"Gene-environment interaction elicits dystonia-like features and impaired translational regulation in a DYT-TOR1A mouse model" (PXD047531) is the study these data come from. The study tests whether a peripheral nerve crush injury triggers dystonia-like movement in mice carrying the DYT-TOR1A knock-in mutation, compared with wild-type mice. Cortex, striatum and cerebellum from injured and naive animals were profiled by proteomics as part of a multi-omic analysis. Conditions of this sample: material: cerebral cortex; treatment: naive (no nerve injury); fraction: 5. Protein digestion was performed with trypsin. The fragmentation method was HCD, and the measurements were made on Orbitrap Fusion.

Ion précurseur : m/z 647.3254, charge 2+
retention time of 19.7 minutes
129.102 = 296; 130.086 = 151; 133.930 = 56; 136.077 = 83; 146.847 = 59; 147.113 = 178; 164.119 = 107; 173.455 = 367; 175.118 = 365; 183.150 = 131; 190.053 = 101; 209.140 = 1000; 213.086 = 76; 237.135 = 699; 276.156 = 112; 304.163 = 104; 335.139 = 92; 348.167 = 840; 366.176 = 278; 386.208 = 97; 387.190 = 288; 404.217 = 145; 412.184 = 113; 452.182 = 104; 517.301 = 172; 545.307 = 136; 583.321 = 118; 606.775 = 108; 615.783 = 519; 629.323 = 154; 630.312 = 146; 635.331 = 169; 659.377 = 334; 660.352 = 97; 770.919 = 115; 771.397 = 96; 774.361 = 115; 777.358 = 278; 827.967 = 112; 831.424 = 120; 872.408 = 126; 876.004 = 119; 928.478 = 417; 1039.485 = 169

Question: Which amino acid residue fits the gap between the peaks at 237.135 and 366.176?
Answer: Peak-to-peak difference 129.041; matches glutamate (E), residue mass 129.043.

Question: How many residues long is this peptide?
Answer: Its length is 12 residues.

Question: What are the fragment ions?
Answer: 209.140 [a2], 348.167 [b3-H2O], 237.135 [b2], 928.478 [y9], 659.377 [y6], 129.102 [y1-H2O], 387.190 [y3-NH3], 777.358 [b8], 366.176 [b3], 147.113 [y1], 517.301 [y4], 130.086 [y1-NH3], 404.217 [y3], 831.424 [y8], 412.184 [PGN[Deamidated]AA internal], 276.156 [y2], 386.208 [y3-H2O]

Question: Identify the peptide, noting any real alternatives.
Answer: HVEPGN[Deamidated]AAIQEK, probability 0.95

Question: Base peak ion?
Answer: mz=209.140; ion=a2; description=the first 2 residues (HV), charge 1+, minus CO